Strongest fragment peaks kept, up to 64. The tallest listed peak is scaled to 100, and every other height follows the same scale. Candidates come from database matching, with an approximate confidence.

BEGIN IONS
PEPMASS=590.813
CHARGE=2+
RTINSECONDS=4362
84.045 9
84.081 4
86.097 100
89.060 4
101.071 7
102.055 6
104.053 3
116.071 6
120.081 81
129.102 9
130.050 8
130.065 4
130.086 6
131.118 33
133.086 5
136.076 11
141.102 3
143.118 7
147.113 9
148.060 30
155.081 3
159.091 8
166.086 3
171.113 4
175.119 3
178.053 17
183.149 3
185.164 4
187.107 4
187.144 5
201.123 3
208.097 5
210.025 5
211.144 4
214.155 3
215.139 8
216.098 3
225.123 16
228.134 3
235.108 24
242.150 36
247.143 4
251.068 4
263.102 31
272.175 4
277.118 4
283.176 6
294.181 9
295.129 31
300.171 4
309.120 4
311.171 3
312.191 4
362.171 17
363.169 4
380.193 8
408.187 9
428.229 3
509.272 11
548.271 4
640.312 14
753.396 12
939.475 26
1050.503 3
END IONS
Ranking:
- LQWLMSQFK - 0.99
Molecular formula: C56H85N13O13S | Calculated monoisotopic mass: 1179.6111 Da | Intensity explained: 53% | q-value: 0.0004 | Protein match: Transferrin-like domain-containing protein (PLOB_00018976, A0ABN8RDS0) | Location: 826-834 | Taxon: Porites lobata
Marked peaks: 86.097 is Imm-L/I, 120.081 is Imm-F, 242.150 is b2, 939.475 is y7, 225.123 is b2-NH3, 640.312 is y5, 753.396 is y6, 509.272 is y4, 294.181 is y2, 129.102 is y1-H2O, 147.113 is y1, 84.045 is Imm-Q-NH3, 159.091 is Imm-W, 101.071 is Imm-Q, 130.086 is y1-NH3, 300.171 is internal-WL, 84.081 is Imm-K-NH3, 363.169 is internal-SQF, 272.175 is internal-WL-CO, 104.053 is Imm-M, 428.229 is b3, 216.098 is internal-SQ, 214.155 is a2, 1050.503 is y8-NH3

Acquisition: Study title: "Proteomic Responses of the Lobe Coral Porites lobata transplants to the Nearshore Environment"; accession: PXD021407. The sample comes from Porites lobata. The sample: material: coral fragment; extract: host S9 post-mitochondrial protein fraction, tryptic digest. Digested with trypsin. Peptides were fragmented with HCD and the spectra were recorded on Q Exactive.